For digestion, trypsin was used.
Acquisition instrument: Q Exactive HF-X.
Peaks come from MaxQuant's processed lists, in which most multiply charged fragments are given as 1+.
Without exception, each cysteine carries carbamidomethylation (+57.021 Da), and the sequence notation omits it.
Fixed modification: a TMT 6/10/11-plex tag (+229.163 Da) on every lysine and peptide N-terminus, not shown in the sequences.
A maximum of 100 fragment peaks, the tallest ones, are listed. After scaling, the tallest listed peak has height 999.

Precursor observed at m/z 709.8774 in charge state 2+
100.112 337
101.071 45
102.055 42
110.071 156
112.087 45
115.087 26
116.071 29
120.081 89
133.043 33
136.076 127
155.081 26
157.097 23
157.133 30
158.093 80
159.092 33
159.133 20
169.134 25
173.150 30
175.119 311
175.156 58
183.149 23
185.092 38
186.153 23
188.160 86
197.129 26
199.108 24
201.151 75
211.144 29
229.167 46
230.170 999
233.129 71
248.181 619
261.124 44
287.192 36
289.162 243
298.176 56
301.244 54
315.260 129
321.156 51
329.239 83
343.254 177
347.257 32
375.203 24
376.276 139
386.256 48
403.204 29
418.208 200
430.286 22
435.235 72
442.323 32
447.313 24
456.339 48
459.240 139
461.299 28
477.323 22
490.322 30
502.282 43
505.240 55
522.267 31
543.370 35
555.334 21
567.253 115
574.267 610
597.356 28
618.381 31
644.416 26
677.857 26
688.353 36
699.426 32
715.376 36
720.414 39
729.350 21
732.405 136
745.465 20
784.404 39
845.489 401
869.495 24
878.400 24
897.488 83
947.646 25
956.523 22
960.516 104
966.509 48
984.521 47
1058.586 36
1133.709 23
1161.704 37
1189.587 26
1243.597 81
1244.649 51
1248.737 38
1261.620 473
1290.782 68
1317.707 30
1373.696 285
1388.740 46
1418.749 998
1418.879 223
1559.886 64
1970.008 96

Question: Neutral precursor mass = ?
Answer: The calculation (m/z − 1.00728) × 2 returns 1417.740 Da.

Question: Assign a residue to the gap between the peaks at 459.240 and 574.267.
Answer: A residue mass of 115.027, that of aspartate (D), matches the observed gap of 115.027.

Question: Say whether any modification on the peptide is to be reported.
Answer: Modifications to report: none.

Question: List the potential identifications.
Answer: GGDDIPLSPYR
Match probability: 99%

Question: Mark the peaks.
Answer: 175.119 = y1; 435.235 = y3; 522.267 = y4; 732.405 = y6; 845.489 = y7; 960.516 = y8; 287.192 = b1; 459.240 = b3; 574.267 = b4; 784.404 = b6; 897.488 = b7; 984.521 = b8; 158.093 = y1-NH3; 321.156 = y2-NH3; 418.208 = y3-NH3; 505.240 = y4-NH3; 715.376 = y6-NH3; 966.509 = b8-H2O; 869.495 = a7; 956.523 = a8; 1418.749 = precursor; 298.176 = int(PLS); 112.087 = R-NH3 immonium; 136.076 = Y immonium; 230.170 = tag ion